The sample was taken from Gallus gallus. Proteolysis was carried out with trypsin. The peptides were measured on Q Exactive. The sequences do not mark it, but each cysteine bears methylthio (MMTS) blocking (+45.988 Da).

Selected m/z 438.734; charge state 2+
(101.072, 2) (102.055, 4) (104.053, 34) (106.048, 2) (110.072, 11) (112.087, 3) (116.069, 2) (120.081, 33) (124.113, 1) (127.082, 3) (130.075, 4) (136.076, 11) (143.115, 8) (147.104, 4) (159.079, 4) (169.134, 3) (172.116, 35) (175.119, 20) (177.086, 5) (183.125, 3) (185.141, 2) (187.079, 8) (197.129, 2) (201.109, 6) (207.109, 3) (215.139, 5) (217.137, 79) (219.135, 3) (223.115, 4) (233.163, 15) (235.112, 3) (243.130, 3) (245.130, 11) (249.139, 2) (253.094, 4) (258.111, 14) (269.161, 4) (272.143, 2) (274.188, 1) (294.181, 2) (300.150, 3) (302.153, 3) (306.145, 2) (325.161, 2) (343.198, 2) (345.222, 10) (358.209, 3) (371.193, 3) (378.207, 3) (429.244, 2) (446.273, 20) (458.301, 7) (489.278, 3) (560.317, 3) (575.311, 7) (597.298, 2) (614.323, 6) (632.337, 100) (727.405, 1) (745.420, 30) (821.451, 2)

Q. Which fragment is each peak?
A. 102.06: immonium E, 104.05: immonium M, 112.09: immonium R-NH3, 175.12: y1, 217.14: a2, 245.13: b2, 302.15: b3, 358.21: y3-NH3, 371.19: int LGEA, 429.24: y4-NH3, 446.27: y4, 575.31: y5, 614.32: y6-H2O, 632.34: y6, 727.41: y7-H2O, 745.42: y7

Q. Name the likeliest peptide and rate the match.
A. MLGEALSR (prob. 99%)

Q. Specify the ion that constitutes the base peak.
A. Ion: y6. m/z: 632.337. Corresponds to the last 6 residues (GEALSR), charge 1+.

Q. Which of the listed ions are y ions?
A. y1, y4, y5, y6 and y7.

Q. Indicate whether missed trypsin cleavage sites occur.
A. It has none.

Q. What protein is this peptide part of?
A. Prohibitin-2 (PHB2, Q5ZMN3), residues 237 to 244.